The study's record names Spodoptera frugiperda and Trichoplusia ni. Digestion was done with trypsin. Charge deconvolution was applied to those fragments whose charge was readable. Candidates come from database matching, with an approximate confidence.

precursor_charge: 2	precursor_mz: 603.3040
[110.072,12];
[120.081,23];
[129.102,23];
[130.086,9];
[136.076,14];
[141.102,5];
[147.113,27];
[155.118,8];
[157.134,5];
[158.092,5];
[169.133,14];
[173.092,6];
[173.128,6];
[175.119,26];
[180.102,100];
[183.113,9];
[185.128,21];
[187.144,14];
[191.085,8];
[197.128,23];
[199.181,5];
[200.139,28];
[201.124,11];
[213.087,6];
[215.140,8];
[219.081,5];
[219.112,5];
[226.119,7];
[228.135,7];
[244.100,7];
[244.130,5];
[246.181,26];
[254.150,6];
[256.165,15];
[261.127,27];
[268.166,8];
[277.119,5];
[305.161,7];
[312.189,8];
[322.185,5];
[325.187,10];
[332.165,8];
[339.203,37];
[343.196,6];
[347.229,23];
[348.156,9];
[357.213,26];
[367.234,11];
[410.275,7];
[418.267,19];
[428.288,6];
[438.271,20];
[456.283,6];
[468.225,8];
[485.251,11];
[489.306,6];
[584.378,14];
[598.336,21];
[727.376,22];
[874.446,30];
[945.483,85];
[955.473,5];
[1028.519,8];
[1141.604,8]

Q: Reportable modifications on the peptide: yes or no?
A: Yes. The peptide carries the following: oxidation on M2.

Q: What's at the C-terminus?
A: The residue is arginine (R).

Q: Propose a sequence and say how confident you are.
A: LM(ox)AFEIYFR, probability 0.99

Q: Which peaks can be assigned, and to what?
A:
- y1, 175.119
- y2, 322.185
- y3, 485.251
- y4, 598.336
- y5, 727.376
- y6, 874.446
- y7, 945.483
- b2, 261.127
- b3, 332.165
- y1-NH3, 158.092
- y2-NH3, 305.161
- y3-NH3, 468.225
- y8-CH4SO, 1028.519
- b2-CH4SO, 197.128
- b3-CH4SO, 268.166
- internal AFE, 348.156
- Imm-F, 120.081
- Imm-Y, 136.076